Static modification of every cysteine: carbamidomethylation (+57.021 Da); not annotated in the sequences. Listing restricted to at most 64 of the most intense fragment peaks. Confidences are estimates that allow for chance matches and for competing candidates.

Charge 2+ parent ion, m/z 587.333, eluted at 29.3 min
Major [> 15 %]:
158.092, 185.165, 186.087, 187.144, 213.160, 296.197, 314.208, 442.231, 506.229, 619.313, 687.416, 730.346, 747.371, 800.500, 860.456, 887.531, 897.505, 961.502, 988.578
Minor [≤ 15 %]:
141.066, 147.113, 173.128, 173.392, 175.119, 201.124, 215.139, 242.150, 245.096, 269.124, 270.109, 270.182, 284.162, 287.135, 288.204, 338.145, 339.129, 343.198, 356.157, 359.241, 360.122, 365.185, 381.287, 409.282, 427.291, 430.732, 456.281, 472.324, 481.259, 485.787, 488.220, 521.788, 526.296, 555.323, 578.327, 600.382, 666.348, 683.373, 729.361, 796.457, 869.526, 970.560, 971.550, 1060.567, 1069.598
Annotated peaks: 175.119 [y1 +R], 288.204 [y2 +L], 359.241 [y3 +A], 472.324 [y4 +L], 600.382 [y5 +Q], 687.416 [y6 +S], 800.500 [y7 +L], 887.531 [y8 +S], 988.578 [y9 +T], 186.087 [b2 +NA], 287.135 [b3 +T], 869.526 [y8-H2O], 970.560 [y9-H2O], 971.550 [y9-NH3], 485.787 [y9-H2O^2], 269.124 [b3-H2O], 270.109 [b3-NH3], 356.157 [b4-H2O], 158.092 [a2], 578.327 [precursor-H2O^2]
Interpretation: NATSLSQLALR - very likely
PTMs: none
Molecular formula: C49H88N16O17
Monoisotopic mass: 1172.6513 Da
Explained intensity: 33%
Cleavages seen: 9 of 10
Precursor neutral mass: 1172.651 Da
Order not fixed by the main ion series: N1-A2

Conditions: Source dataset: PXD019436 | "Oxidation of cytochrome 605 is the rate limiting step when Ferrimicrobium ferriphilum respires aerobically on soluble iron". organism=Ferrimicrobium acidiphilum DSM 19497. Conditions of this sample: run type: fraction series; strain: DSM 19497; material: cells; fraction: basic reverse phase fraction 11. Digest: trypsin. The instrument in this experiment was Orbitrap Fusion; ions were fragmented by HCD.